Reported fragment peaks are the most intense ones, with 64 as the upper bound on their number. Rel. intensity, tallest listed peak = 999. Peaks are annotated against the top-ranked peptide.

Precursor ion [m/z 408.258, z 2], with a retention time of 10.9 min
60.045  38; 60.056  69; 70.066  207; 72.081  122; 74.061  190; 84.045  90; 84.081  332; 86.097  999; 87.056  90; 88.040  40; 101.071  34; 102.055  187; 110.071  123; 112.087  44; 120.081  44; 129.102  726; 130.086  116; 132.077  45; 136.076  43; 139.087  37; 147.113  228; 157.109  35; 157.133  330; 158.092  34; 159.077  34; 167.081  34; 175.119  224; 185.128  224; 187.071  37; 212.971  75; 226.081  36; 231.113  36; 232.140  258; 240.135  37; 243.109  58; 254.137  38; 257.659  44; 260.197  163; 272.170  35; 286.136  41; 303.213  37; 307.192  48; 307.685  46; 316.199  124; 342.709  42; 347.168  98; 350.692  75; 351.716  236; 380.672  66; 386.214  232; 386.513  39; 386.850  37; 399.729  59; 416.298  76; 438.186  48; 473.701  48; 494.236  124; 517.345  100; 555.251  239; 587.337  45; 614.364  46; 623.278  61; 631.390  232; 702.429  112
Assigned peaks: y1 = 175.119 | y2 = 303.213 | y3 = 416.298 | y4 = 517.345 | y5 = 631.390 | y5²⁺ = 316.199 | y6 = 702.429 | y6²⁺ = 351.716 | b2 = 185.128 | y1-H2O = 157.109 | y1-NH3 = 158.092 | y5-NH3 = 614.364 | y5-H2O²⁺ = 307.192 | y5-NH3²⁺ = 307.685 | y6-H2O²⁺ = 342.709 | a2 = 157.133 | immonium T = 74.061 | immonium K-NH3 = 84.081 | immonium L/I = 86.097 | immonium N = 87.056 | immonium R-NH3 = 112.087
Proposed sequence: LANTLKR
Conf.: high, 99%
Runners-up: none
Backbone bonds with an ion: 6 of 6
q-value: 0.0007
Observed mass: 814.501 Da

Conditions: Derived from Bos taurus. The protein sample was treated with trypsin for digestion. Tandem mass spectra were obtained on Q Exactive HF.